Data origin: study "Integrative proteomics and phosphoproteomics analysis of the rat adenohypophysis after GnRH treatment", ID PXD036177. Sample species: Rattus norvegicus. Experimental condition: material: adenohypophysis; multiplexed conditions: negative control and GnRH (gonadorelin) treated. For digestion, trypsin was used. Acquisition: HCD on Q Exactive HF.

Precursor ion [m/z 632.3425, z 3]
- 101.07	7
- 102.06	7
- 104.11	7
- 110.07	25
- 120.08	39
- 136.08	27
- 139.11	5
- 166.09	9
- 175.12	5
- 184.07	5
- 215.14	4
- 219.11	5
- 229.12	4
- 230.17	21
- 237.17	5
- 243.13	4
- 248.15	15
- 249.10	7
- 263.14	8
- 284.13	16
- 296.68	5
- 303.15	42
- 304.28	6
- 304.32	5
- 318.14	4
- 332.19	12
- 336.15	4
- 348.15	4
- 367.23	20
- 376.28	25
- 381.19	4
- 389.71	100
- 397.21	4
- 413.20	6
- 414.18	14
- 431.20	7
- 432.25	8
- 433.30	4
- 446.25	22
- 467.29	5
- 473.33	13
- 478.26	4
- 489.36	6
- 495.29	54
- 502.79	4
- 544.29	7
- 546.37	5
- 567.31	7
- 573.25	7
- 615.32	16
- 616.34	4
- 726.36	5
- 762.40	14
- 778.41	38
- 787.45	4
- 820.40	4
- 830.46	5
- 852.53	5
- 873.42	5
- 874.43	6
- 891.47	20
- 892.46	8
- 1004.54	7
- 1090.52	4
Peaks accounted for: Q immonium at 101.07, E immonium at 102.06, H immonium at 110.07, F immonium at 120.08, y1 at 166.09, int LE-CO at 215.14, int FA at 219.11, int DL at 229.12, tag ion at 230.17, int LE at 243.13, b2^2 at 248.15, int PAD at 284.13, b3^2 at 296.68, y2 at 303.15, b4^2 at 332.19, int EFA at 348.15, b1 at 367.23, b5-NH3^2 at 381.19, b5^2 at 389.71, int PADL at 397.21, y3-H2O at 413.20, y3-NH3 at 414.18, y3 at 431.20, b6^2 at 446.25, a2 at 467.29, b2 at 495.29, b7^2 at 502.79, y4 at 544.29, b8^2 at 567.31, y5 at 615.32, y6 at 762.40, b5 at 778.41, y7-H2O at 873.42
Rank 1: (tmt)-HQPADLLEFALQHF (prob. 99%)
Theoretical neutral mass: 1893.9940 Da
Bonds covered: 13 of 13
Termini: one end was not made by the enzyme
Stretches of unproven order: none